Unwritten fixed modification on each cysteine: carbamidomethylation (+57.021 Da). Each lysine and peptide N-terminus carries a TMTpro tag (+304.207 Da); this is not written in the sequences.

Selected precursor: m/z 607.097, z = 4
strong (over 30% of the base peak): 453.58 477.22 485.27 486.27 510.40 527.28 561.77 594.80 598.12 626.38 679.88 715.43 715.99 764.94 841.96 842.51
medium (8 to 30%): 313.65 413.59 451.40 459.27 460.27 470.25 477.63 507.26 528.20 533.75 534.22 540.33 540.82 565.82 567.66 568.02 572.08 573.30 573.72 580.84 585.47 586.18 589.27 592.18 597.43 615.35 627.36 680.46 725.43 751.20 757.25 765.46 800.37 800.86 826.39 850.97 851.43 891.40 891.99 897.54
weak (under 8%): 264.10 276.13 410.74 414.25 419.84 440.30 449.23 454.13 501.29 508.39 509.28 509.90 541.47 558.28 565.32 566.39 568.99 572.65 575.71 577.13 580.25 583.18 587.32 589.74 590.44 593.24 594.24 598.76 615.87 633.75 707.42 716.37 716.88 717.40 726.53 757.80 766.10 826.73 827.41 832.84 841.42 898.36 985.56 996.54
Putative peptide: TKYEVEAVATVVGGHTR (near certain, 99%)
Share of listed intensity explained: 34%
Bonds covered: 11 of 16
Protein: TsaA-like domain-containing protein (KY5_7260, A0A291QL36)
Protein's organism: Streptomyces formicae
Measured neutral mass: 2424.359 Da
Residues the ladder does not order: T1-E4, G14-H15, T16-R17
Peak assignments:
* 715.43 = b7 2+
* 626.38 = y6
* 527.28 = y5
* 764.94 = b8 2+
* 679.88 = b6 2+
* 826.39 = y8
* 565.82 = b4 2+
* 800.37 = b9 2+
* 627.36 = y6 iso1
* 470.25 = y4
* 897.54 = y9
* 725.43 = y7
* 850.97 = b10 2+
* 615.35 = b5 2+
* 528.20 = y5 iso1
* 534.22 = y11 2+
* 313.65 = y6 2+
* 509.28 = y5-H2O
* 707.42 = y7-H2O
* 898.36 = y9 iso1
* 276.13 = y2
* 726.53 = y7 iso1
* 449.23 = y9 2+
* 996.54 = y10

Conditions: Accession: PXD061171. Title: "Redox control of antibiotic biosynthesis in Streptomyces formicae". The sample under study is from Streptomyces formicae. Recorded for this sample: material: whole-cell biomass; medium: SFM agar; time: 5 days growth. The digest was prepared with trypsin. Instrument used: Orbitrap Eclipse. Fragmentation used: CID. Expect fragment mass errors of up to 0.5 m/z.